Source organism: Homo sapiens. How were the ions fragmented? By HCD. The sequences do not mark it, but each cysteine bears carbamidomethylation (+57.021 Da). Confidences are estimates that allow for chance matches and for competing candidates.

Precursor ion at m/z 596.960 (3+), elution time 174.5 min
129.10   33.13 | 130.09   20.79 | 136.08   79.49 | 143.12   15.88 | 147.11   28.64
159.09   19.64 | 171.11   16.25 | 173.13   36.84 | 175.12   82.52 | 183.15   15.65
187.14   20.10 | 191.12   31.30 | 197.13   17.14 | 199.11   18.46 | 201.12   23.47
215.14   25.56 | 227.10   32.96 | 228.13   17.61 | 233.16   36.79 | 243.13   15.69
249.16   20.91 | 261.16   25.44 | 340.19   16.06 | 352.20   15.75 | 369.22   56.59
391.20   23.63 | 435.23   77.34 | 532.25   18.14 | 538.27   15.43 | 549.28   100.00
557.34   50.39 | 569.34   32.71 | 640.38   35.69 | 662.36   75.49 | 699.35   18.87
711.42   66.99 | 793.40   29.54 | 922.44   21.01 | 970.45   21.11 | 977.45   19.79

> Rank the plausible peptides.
{"YLNFVTEEMINPYR": "secure"}

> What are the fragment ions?
549.28: y4
175.12: y1
136.08: Y immonium
435.23: y3
662.36: y5
173.13: internal VT-28
793.40: y6
391.20: b3
201.12: internal VT
922.44: y7
249.16: a2
532.25: y4-17
228.13: internal LN
538.27: b4